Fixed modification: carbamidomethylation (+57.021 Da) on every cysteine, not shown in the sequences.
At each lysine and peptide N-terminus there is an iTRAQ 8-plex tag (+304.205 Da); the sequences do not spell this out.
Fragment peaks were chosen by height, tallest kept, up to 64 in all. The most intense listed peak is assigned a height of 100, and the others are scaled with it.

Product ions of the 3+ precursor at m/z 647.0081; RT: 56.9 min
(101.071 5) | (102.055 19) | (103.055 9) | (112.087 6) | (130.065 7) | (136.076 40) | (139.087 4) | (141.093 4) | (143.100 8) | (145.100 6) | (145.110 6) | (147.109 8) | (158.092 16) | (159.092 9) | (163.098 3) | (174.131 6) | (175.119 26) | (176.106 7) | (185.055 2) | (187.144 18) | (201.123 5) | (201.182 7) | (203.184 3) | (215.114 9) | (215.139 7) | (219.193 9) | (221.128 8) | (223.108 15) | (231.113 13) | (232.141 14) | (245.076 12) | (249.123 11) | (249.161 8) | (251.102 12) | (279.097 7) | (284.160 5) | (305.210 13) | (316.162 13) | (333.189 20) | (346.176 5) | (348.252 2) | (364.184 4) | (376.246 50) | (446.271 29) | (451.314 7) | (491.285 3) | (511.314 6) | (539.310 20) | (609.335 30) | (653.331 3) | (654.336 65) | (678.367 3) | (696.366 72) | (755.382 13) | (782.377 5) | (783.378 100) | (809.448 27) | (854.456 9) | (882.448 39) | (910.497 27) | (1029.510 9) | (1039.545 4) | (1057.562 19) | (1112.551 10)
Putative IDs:
#1 AYDEVFTLSYITGR | 99%
Modifications: only the fixed ones
Formula: C82[13C]7H135N20[15N]O27
Theoretical neutral mass: 1938.0041 Da
Error: -0.9 ppm
Explained intensity: 86%
Cleavages seen: 13 of 13
From protein: CoA carboxyltransferase N-terminal domain-containing protein (PCOR1329_LOCUS74725, A0ABN9X9L9)
Measured neutral mass: 1938.002 Da
Residues the ladder does not order: none
What each peak is: y1 at 175.119 | y2 at 232.141 | y3 at 333.189 | y4 at 446.271 | y5 at 609.335 | y6 at 696.366 | y7 at 809.448 | y8 at 910.497 | y9 at 1057.562 | y13^2+ at 782.377 | b1 at 376.246 | b2 at 539.310 | b3 at 654.336 | b4 at 783.378 | b5 at 882.448 | b6 at 1029.510 | y1-NH3 at 158.092 | y2-NH3 at 215.114 | y3-NH3 at 316.162 | y9-H2O at 1039.545 | b7-H2O at 1112.551 | a1 at 348.252 | a2 at 511.314 | a4 at 755.382 | a5 at 854.456 | int. TL-CO at 187.144 | int. LS at 201.123 | int. TL at 215.139 | int. FT-CO at 221.128 | int. SY-CO at 223.108 | int. FT-H2O at 231.113 | int. DE at 245.076 | int. FT at 249.123 | int. SY at 251.102 | int. YD at 279.097 | int. LSY-H2O at 346.176 | int. LSY at 364.184 | imm. E at 102.055 | imm. R-NH3 at 112.087 | imm. Y at 136.076 | cleaved tag at 305.210

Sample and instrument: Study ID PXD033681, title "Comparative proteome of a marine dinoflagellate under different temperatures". The sample was obtained from Prorocentrum donghaiense. The study asks how temperature changes the proteome of the marine dinoflagellate Prorocentrum donghaiense. Cultures were acclimated semi-continuously at 19, 22, 25 and 28 °C, and two biological replicates per temperature were combined in one iTRAQ 8-plex set that was fractionated before LC-MS/MS. Digestion of the proteins employed trypsin. Acquisition details: instrument Q Exactive, fragmentation HCD.